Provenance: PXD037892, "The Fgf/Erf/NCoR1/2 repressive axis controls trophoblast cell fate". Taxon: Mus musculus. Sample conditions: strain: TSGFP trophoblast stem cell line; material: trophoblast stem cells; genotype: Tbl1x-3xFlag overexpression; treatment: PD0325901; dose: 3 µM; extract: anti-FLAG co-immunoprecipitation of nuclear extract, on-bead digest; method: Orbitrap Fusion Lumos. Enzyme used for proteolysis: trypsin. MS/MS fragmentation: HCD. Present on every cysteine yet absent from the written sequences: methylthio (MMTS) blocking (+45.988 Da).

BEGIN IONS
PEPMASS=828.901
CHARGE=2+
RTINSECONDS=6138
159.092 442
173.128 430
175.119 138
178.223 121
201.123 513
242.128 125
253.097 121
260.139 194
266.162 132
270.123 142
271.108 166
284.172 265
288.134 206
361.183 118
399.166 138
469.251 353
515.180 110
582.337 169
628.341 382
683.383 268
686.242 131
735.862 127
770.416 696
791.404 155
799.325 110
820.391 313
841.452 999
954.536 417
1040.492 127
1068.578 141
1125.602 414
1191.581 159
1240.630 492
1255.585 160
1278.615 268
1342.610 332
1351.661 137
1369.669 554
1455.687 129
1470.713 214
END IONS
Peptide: WTEDGNLASTLGQHK [99%]
Modifications: none; Molecular formula: C71H109N21O25; Monoisotopic mass: 1655.7903 Da; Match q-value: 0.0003; Source protein: F-box-like/WD repeat-containing protein TBL1X (Tbl1x, Q9QXE7); Protein's organism: Mus musculus; Observed mass: 1655.787 Da; Order not fixed by the main ion series: G12-Q13, H14-K15
Ion assignments: {"imm W": 159.092, "a2": 260.139, "y2-H2O": 266.162, "b2-H2O": 270.123, "y2": 284.172, "b2": 288.134, "b3-H2O": 399.166, "y4": 469.251, "y5": 582.337, "y6": 683.383, "b6-NH3": 686.242, "y14 2+": 735.862, "y7": 770.416, "b7-NH3": 799.325, "prec-NH3 2+": 820.391, "y8": 841.452, "y9": 954.536, "y10": 1068.578, "y11": 1125.602, "y12": 1240.630, "y13-H2O": 1351.661, "y13": 1369.669, "y14": 1470.713}